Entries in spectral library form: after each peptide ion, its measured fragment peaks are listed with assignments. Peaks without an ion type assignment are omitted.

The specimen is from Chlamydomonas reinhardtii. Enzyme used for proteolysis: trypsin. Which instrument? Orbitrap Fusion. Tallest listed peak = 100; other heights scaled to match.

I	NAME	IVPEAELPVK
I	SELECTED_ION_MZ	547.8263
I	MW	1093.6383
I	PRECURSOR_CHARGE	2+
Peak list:
• 129.102 9 (y1-H2O)
• 147.113 8 (y1)
• 185.165 28 (a2)
• 199.108 5 (internal-PE-CO)
• 213.159 8 (b2)
• 227.102 11 (internal-PE)
• 298.140 7 (internal-PEA)
• 343.233 15 (y3)
• 427.182 5 (internal-PEAE)
• 441.750 100 (y8(2+))
• 456.318 5 (y4)
• 540.266 11 (internal-PEAEL)
• 637.322 5 (internal-PEAELP)
• 656.398 15 (y6)
• 785.442 25 (y7)
• 882.494 38 (y8)
//
Estimated confidence: 99%

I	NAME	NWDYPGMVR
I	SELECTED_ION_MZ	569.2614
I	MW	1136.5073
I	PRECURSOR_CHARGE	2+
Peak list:
• 136.076 12 (imm Y)
• 159.092 22 (imm W)
• 175.119 11 (y1)
• 273.134 75 (a2)
• 301.129 32 (b2)
• 416.156 30 (b3)
• 559.302 88 (y5)
• 560.745 16 (parent-NH3(2+))
• 722.365 71 (y6)
• 837.393 100 (y7)
• 1006.438 11 (y8-NH3)
//
Estimated confidence: 98%

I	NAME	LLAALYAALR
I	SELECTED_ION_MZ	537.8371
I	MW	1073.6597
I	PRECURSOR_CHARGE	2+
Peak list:
• 86.097 96 (imm L/I)
• 115.087 2 (internal-AA-CO)
• 136.076 1 (imm Y)
• 143.081 2 (internal-AA)
• 157.133 4 (internal-LA-CO)
• 175.119 13 (y1)
• 185.128 7 (internal-LA)
• 199.180 69 (a2)
• 227.175 37 (b2)
• 235.108 1 (internal-YA)
• 256.166 14 (internal-LAA)
• 288.203 2 (y2)
• 298.212 18 (b3)
• 306.143 4 (internal-YAA)
• 341.253 8 (a4)
• 348.190 2 (internal-ALY)
• 359.239 5 (y3)
• 369.249 6 (b4)
• 419.228 4 (internal-AALY)
• 430.276 17 (y4)
• 593.339 48 (y5)
• 706.424 29 (y6)
• 777.458 40 (y7)
• 848.496 100 (y8)
• 961.580 8 (y9)
//
Estimated confidence: 99%

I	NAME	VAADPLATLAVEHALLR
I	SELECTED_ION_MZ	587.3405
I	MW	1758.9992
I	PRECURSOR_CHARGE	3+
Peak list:
• 143.118 69 (a2)
• 171.113 79 (b2)
• 183.149 27 (internal-PL-CO)
• 211.144 21 (internal-PL)
• 258.109 13 (internal-AAD)
• 282.181 24 (internal-PLA)
• 284.124 13 (internal-ADP)
• 357.176 22 (b4)
• 397.208 11 (internal-ADPL)
• 454.769 11 (y8(2+))
• 561.835 15 (y10(2+))
• 597.353 25 (y11(2+))
• 609.383 22 (y5)
• 653.895 18 (y12(2+))
• 702.421 100 (y13(2+))
• 738.425 33 (y6)
• 759.936 20 (y14(2+))
• 795.453 38 (y15(2+))
• 795.957 45 (y15(2+) M+1)
• 830.973 23 (y16(2+))
• 837.491 40 (y7)
• 908.530 69 (y8)
• 1021.616 34 (y9)
• 1122.658 43 (y10)
• 1193.698 38 (y11)
//
Estimated confidence: 99%

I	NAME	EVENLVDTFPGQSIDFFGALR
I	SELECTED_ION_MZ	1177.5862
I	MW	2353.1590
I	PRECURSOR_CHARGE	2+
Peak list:
• 175.119 2 (y1)
• 201.123 1 (a2)
• 211.107 5 (b2-H2O)
• 226.082 2 (internal-EN-H2O)
• 228.133 2 (internal-NL)
• 229.118 2 (b2)
• 244.092 7 (internal-EN)
• 339.165 4 (internal-ENL-H2O)
• 340.151 2 (b3-H2O)
• 357.174 3 (internal-ENL)
• 358.160 3 (b3)
• 416.259 7 (y4)
• 454.194 7 (b4-H2O)
• 456.243 6 (internal-VENL)
• 472.204 5 (b4)
• 557.292 3 (a5)
• 563.332 2 (y5)
• 567.275 13 (b5-H2O)
• 568.268 7 (b5-NH3)
• 585.285 15 (b5)
• 598.285 2 (internal-PGQSID)
• 667.333 2 (b6-NH3)
• 684.353 3 (b6)
• 710.395 19 (y6)
• 825.427 6 (y7)
• 1025.539 8 (y9)
• 1210.626 5 (y11)
• 1290.626 3 (y12-NH3)
• 1307.673 100 (y12)
• 1454.747 21 (y13)
• 1555.800 14 (y14)
• 1653.784 2 (y15-NH3)
• 1670.805 23 (y15)
• 1769.894 13 (y16)
//
Estimated confidence: 99%